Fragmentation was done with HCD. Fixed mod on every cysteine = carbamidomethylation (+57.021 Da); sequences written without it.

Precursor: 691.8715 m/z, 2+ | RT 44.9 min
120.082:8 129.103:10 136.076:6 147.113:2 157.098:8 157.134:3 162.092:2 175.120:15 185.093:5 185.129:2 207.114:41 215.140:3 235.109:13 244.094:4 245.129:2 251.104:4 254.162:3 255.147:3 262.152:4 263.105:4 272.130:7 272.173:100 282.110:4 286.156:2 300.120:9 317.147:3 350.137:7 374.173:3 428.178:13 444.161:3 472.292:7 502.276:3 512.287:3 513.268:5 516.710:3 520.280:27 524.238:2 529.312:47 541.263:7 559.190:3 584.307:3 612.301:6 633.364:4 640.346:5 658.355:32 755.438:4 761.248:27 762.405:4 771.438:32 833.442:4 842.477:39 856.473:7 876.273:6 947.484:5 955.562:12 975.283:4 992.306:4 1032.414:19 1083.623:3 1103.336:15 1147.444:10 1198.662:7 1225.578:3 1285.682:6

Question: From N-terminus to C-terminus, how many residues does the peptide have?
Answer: It has 13 residues.

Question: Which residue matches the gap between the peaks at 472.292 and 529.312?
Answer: The two peaks differ by 57.020; this matches glycine (G), residue mass 57.021.

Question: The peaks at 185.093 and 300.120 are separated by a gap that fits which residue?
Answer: Observed 115.027, residue mass 115.027, matched to aspartate (D).

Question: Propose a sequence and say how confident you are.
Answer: PSDQLALEGPLSR (99%)

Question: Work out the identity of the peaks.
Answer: 157.098: a2, 157.134: internal LA-CO, 175.120: y1, 185.093: b2, 185.129: internal LA, 244.094: internal DQ, 245.129: y2-NH3, 262.152: y2, 282.110: b3-H2O, 300.120: b3, 428.178: b4, 472.292: y4, 512.287: y5-NH3, 513.268: a5, 524.238: b5-NH3, 529.312: y5, 541.263: b5, 584.307: a6, 612.301: b6, 640.346: y6-H2O, 658.355: y6, 771.438: y7, 842.477: y8, 955.562: y9, 1083.623: y10, 1285.682: y12